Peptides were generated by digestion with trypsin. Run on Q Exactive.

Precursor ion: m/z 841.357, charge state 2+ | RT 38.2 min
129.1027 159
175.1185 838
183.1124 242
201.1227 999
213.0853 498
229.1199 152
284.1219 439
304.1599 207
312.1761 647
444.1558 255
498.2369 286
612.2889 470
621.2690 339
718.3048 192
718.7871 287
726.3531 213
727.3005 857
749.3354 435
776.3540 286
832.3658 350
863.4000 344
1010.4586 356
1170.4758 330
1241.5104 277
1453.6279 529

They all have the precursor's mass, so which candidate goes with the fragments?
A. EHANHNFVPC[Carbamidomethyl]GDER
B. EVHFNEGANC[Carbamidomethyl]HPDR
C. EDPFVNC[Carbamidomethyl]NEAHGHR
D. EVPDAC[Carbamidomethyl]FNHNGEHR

Option D. Counting the matched b and y ions gives 3 for A, 4 for B, 2 for C and 13 for D.

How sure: high
Identified fragments: 201.1227 [a2], 727.3005 [y12^2], 175.1185 [y1], 312.1761 [y2], 1453.6279 [y12], 612.2889 [y5], 749.3354 [y6], 1010.4586 [y8], 832.3658 [prec-H2O^2], 863.4000 [y7], 621.2690 [y10^2], 1170.4758 [y9], 718.7871 [y12-NH3^2], 498.2369 [y4], 1241.5104 [b11], 444.1558 [int. PDAC[Carbamidomethyl]], 718.3048 [y12-H2O^2], 229.1199 [b2]